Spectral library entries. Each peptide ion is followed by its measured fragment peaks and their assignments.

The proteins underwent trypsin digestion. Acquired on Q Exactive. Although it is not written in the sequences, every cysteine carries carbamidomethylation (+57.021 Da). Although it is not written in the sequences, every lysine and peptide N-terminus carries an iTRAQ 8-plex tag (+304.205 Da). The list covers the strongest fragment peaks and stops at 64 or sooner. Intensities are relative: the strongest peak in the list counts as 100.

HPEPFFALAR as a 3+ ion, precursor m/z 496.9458
101.071  9
110.072  88 = imm H
136.076  24
139.087  9
141.093  14
141.103  7
143.101  25
145.100  8
145.110  8
147.109  21
149.116  5
153.108  21
157.096  5
159.092  7
159.104  5
161.111  6
163.098  5
166.102  19
175.119  38 = y1
199.108  71 = int(PE-CO)
201.184  30
205.190  7
217.134  46 = int(PF-CO)
219.113  5 = int(FA)
219.194  15
221.193  6
221.637  23 = b1 2+
227.103  33 = int(PE)
245.128  28 = int(PF)
270.161  5 = b2 2+
272.172  8
305.208  24
320.688  20
328.203  6
348.710  5
392.197  16 = int(PFF)
414.272  54 = a1
430.276  19 = y4
442.267  100 = b1
451.314  18
463.233  24 = int(PFFA)
548.366  8
550.409  5
577.346  38 = y5
668.357  5 = b3
724.412  27 = y6
821.467  83 = y7
950.507  7 = y8
Conf.: very strong

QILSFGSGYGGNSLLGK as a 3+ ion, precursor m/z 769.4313
127.050  4
136.076  78 = imm Y
139.087  12
141.093  18
143.101  12
145.110  6
147.109  20
149.117  13
157.061  4
166.102  12
184.072  6
193.098  7
201.181  17
202.083  13
203.184  27
205.191  15
207.113  4
219.192  14
221.092  12
221.194  20
223.201  25
241.094  5
261.101  4
298.115  12
305.208  14 = whole tag
316.126  5
328.351  4
364.730  4
384.192  10
433.266  81 = b1
451.313  31 = y1
475.782  6
508.334  100 = y2
518.356  6 = a2
546.349  54 = b2
621.417  73 = y3
659.436  47 = b3
728.458  23 = b4-H2O
734.504  15 = y4
746.460  20 = b4
786.882  4
875.518  15 = b5-H2O
893.528  7 = b5
950.556  7 = b6
1037.582  12 = b7
1049.627  6 = y8
1076.601  5 = b8-H2O
1094.595  20 = b8
1257.676  7 = b9
1258.662  6
1485.753  5 = b12
Conf.: very strong

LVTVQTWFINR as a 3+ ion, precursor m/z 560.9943
101.071  13 = imm Q
129.066  4
130.065  12
132.081  7
139.086  5
141.093  4
141.103  3
143.101  10
145.110  6
147.108  7
149.117  3
158.093  7 = y1-NH3
159.092  45 = imm W
166.101  7
170.060  7
173.129  15 = int(VT-CO)
175.119  29 = y1
183.113  4 = int(VT-H2O)
187.087  4
191.085  24
201.124  6 = int(VT)
201.183  4
212.104  8 = int(QT-H2O)
213.087  3
219.192  3
228.135  7 = int(VQ)
230.113  4 = int(QT)
233.165  7
255.110  3
260.140  9 = int(TW-CO)
261.099  3
272.135  15 = y2-NH3
288.135  11 = int(TW)
289.133  6
289.162  11 = y2
300.701  10
304.225  7
305.208  15 = whole tag
309.122  3
309.707  3
334.155  3 = int(WF)
336.239  3
381.156  3
390.298  12 = a1
402.246  19 = y3
417.292  10
418.292  100 = b1
435.202  3 = int(TWF)
516.358  3
517.361  44 = b2
549.315  43 = y4
574.383  9
600.396  52 = b3-H2O
618.410  33 = b3
689.471  3
699.467  7 = b4-H2O
717.477  8 = b4
718.362  3 = y5-NH3
735.393  29 = y5
836.437  29 = y6
946.472  6 = y7-H2O
947.470  10 = y7-NH3
964.494  16 = y7
1165.597  3
Conf.: very strong

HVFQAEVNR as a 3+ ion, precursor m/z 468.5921
110.072  43 = imm H
132.075  4
141.102  12
143.101  3
145.109  3
147.108  9
153.109  8
175.119  10 = y1
200.103  3 = int(QA)
201.086  3 = int(AE)
201.183  3
207.639  4
221.638  40 = b1 2+
249.129  15
251.136  100
272.135  7 = y2-NH3
276.134  4 = int(FQ)
305.210  9 = whole tag
349.681  3 = y6-H2O 2+
388.232  2 = y3
414.273  11 = a1
442.268  32 = b1
517.270  3 = y4
588.313  15 = y5
699.342  3 = y6-NH3
716.367  11 = y6
863.429  12 = y7
Conf.: very strong

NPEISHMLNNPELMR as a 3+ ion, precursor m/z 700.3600
104.053  5 = imm M
110.071  100 = imm H
136.075  3
139.086  4
141.093  3
143.100  8
145.099  3
145.109  5
147.108  5
149.116  3
158.092  3 = y1-NH3
161.110  4
166.101  3
175.118  15 = y1
179.092  4
193.108  5
197.103  9 = int(SH-CO)
199.108  6 = int(PE-CO)
201.182  11
203.183  4
205.189  3
212.102  3 = int(NP)
217.135  5 = int(ML-CO)
219.193  8
223.200  3
225.097  8 = int(SH)
227.102  12 = int(PE)
245.129  3 = int(ML)
269.105  4 = int(HM)
289.132  3 = y2-NH3
305.209  5 = whole tag
306.158  4 = y2
323.176  5 = y5 2+
324.117  3
340.188  5
356.140  4 = int(SHM)
391.258  3 = a1
402.217  3 = y3-NH3
418.292  3
419.250  67 = b1
451.315  6
477.767  9
482.758  11 = b6-H2O 2+
491.764  13 = b6 2+
557.284  6 = b7 2+
617.350  4 = a3
628.310  6 = y5-NH3
645.342  45 = b3
691.368  6
730.423  3
742.352  3 = y6-NH3
758.429  11 = b4
759.374  7 = y6
827.450  16 = b5-H2O
845.460  20 = b5
856.391  3 = y7-NH3
873.419  17 = y7
884.396  3
982.524  3 = b6
986.506  26 = y8
1097.629  3
1117.545  20 = y9
1254.591  4 = y10
1341.633  7 = y11
Conf.: very strong

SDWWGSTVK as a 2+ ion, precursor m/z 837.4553
121.268  6
124.826  6
139.086  10
143.101  11
145.110  8
147.109  9
149.117  11
159.091  12 = imm W
201.183  37
203.183  32
205.190  34
219.192  22
223.201  19
305.206  8
328.137  6
374.229  7
392.239  11 = b1
451.312  51 = y1
507.265  100 = b2
665.355  8 = a3
693.345  30 = b3
738.460  7 = y4
795.484  20 = y5
851.424  7 = a4
879.422  10 = b4
936.438  9 = b5
981.551  9 = y6
1167.637  9 = y7
1369.706  41
Conf.: very strong